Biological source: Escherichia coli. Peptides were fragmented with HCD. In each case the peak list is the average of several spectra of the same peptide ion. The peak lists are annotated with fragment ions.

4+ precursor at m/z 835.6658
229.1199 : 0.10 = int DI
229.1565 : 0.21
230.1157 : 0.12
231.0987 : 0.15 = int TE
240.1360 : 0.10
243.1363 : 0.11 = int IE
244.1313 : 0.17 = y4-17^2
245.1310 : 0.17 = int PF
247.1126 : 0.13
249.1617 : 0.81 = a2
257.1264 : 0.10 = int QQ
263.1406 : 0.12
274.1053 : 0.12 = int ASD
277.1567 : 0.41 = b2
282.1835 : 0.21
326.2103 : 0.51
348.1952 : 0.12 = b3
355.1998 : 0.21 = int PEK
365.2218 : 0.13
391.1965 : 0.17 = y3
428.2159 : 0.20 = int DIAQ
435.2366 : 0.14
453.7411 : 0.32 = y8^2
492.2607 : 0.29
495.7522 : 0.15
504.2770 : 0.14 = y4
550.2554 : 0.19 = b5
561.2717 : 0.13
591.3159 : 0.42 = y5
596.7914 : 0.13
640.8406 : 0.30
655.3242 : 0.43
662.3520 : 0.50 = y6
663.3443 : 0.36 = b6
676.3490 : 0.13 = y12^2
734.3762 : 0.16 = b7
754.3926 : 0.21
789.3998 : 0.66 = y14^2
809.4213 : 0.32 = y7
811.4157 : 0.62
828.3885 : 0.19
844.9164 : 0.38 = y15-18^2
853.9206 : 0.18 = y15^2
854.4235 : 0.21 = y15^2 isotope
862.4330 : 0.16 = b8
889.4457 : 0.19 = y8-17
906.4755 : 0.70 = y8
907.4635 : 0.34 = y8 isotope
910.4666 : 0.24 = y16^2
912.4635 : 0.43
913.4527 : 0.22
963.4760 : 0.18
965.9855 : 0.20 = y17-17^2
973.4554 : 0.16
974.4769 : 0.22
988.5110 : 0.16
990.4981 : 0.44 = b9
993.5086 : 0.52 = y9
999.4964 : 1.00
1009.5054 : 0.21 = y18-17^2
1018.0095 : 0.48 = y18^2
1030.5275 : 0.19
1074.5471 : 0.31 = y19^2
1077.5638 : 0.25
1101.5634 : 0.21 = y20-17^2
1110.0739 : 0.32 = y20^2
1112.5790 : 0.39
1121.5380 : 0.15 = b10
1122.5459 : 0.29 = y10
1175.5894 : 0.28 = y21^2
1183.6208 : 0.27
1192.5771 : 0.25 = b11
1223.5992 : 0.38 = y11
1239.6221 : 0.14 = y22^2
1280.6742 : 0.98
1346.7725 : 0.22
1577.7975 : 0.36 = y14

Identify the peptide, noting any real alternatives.
YIASDIAQQMALSQIEPEKTESPFASLSER
Est. probability: 99%

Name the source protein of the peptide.
Response regulator UvrY (uvrY, P0AED5), residues 124 to 153.